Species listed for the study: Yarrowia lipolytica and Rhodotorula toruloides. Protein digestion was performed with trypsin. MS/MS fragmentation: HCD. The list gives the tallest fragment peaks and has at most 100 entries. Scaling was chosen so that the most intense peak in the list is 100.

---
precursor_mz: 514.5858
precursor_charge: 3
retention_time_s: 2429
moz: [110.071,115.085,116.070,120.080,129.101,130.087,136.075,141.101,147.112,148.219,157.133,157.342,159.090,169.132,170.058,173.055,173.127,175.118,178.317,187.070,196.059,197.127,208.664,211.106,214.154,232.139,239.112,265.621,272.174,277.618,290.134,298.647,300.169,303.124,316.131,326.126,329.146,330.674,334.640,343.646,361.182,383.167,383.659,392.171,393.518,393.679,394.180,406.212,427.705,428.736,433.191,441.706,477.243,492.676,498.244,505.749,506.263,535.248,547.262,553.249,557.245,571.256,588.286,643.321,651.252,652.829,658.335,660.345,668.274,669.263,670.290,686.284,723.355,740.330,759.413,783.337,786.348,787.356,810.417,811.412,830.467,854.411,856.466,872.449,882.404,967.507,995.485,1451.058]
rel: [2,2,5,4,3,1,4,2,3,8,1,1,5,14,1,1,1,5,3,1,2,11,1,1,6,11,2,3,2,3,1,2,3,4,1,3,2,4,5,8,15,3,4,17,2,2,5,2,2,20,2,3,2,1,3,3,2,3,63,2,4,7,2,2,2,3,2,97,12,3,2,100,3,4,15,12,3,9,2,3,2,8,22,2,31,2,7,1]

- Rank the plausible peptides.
  ERGGNGDPVLWEGR
Chance of being right: 99%
Competing matches: n/a

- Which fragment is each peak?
  159.090 = immonium W | 169.132 = int(PV-CO) | 173.055 = int(GD) | 175.118 = y1 | 187.070 = int(EG) | 197.127 = int(PV) | 232.139 = y2 | 265.621 = y4-NH3²⁺ | 272.174 = int(LW-CO) | 277.618 = b6-NH3²⁺ | 300.169 = int(LW) | 316.131 = int(WE) | 330.674 = y5²⁺ | 334.640 = b7-H2O²⁺ | 343.646 = b7²⁺ | 361.182 = y3 | 383.167 = b4-NH3 | 383.659 = b8-NH3²⁺ | 392.171 = b8²⁺ | 428.736 = y7²⁺ | 433.191 = b9-NH3²⁺ | 441.706 = b9²⁺ | 477.243 = y8-H2O²⁺ | 498.244 = b10²⁺ | 547.262 = y4 | 553.249 = b6-H2O | 571.256 = b6 | 643.321 = y5-NH3 | 660.345 = y5 | 668.274 = b7-H2O | 669.263 = b7-NH3 | 686.284 = b7 | 759.413 = y6 | 783.337 = b8 | 854.411 = a9 | 856.466 = y7 | 882.404 = b9 | 995.485 = b10

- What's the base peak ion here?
  It is b7 at m/z 686.284: the first 7 residues (ERGGNGD), charge 1+.